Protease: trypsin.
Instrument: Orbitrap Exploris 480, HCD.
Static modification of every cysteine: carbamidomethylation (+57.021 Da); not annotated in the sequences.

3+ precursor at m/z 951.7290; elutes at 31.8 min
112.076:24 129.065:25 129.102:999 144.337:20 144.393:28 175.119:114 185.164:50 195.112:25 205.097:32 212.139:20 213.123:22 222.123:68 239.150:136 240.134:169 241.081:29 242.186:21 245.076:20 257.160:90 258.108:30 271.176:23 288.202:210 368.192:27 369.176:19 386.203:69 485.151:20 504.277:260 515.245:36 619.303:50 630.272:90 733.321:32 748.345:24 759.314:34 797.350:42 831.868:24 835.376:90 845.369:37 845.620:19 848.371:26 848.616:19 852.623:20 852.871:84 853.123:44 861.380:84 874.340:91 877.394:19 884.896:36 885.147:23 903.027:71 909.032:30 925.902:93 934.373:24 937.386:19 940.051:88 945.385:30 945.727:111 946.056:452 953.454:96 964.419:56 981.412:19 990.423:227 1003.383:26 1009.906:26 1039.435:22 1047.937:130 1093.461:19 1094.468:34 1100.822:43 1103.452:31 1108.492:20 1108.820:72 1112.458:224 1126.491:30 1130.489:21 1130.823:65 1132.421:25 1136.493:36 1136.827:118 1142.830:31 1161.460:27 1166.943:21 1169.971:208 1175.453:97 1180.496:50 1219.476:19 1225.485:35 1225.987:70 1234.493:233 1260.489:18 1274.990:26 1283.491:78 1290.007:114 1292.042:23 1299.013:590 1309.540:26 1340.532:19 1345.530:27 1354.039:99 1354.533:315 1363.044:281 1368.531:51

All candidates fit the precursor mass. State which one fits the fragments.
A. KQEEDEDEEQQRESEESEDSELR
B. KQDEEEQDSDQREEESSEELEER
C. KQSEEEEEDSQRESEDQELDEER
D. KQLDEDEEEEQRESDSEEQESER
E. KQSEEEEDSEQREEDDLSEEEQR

Which one? A, KQEEDEDEEQQRESEESEDSELR.

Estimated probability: 99%
Fragment assignments: 1299.013 y21^2; 946.056 parent-NH3^3; 1354.533 y22-NH3^2; 1363.044 y22^2; 504.277 y4; 1234.493 y20^2; 990.423 y16^2; 1112.458 y18^2; 288.202 y2; 1169.971 y19^2; 240.134 b2-NH3; 239.150 b2-H2O; 1047.937 y17^2; 1290.007 y21-H2O^2; 175.119 y1; 945.727 parent-H2O^3; 1354.039 y22-H2O^2; 1175.453 b19^2; 925.902 y15^2; 874.340 b7; 835.376 y7; 630.272 b5; 257.160 b2; 861.380 y14^2; 852.871 y14-NH3^2; 1283.491 b21^2; 1225.987 y20-NH3^2; 386.203 b3; 964.419 y8; 1180.496 y10; 619.303 y5; 797.350 y13^2; 515.245 b4; 1225.485 y20-H2O^2; 759.314 b6; 733.321 y12^2; 1103.452 y18-H2O^2; 945.385 b15^2; 258.108 int. QE; 909.032 y22^3; 368.192 b3-H2O; 1161.460 y19-NH3^2; 1309.540 y11; 1274.990 b21-NH3^2; 1009.906 b16^2; 1003.383 b8; 1132.421 b9; 748.345 y6; 271.176 y2-NH3; 1166.943 b19-NH3^2; 245.076 int. ED; 1093.461 y9; 981.412 y16-H2O^2; 369.176 b3-NH3; 1260.489 b10